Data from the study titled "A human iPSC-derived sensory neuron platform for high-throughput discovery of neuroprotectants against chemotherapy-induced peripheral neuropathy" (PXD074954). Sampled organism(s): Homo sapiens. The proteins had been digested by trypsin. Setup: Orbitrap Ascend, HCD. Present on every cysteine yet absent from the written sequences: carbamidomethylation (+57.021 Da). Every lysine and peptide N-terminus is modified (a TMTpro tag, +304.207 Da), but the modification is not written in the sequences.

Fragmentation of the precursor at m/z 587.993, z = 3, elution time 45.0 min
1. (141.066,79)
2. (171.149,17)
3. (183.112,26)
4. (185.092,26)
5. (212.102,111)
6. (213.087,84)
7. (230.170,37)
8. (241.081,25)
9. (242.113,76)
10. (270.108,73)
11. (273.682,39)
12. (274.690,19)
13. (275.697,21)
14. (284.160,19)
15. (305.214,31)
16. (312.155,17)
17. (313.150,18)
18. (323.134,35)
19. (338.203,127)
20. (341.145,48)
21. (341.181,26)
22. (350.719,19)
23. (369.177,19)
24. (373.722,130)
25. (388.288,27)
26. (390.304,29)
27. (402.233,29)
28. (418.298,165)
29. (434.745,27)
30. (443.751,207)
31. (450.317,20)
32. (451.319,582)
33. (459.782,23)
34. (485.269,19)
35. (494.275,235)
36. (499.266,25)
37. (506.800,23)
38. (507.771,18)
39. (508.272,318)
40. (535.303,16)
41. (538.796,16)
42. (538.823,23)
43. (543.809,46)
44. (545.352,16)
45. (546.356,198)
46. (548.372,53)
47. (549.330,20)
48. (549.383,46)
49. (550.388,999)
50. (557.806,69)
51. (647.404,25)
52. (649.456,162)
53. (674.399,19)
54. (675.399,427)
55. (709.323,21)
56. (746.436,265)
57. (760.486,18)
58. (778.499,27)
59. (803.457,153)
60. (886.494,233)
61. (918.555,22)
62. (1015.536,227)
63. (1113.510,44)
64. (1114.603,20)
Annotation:
y(1): 451.319
y(2): 550.388
y(2)^2+: 275.697
y(3): 649.456
y(4): 778.499
b(1): 418.298
b(2): 546.356
b(3): 675.399
b(4): 746.436
b(5): 803.457
b(7): 1113.510
y(4)-H2O: 760.486
y(6)-H3PO4: 918.555
y(6)-H3PO4^2+: 459.782
b(6)-H3PO4: 886.494
b(7)-H3PO4: 1015.536
b(8)-H3PO4: 1114.603
a(1): 390.304
a(3): 647.404
cleaved tag: 305.214
ID: IQEAGT[+79.9663]EVVK - firm
Calculated monoisotopic mass: 1760.9571 Da | Bonds covered: 9 of 9 | Protein match: Malate dehydrogenase, mitochondrial (MDH2, P40926) | Measured neutral mass: 1760.957 Da | Residues whose order the peaks leave open: none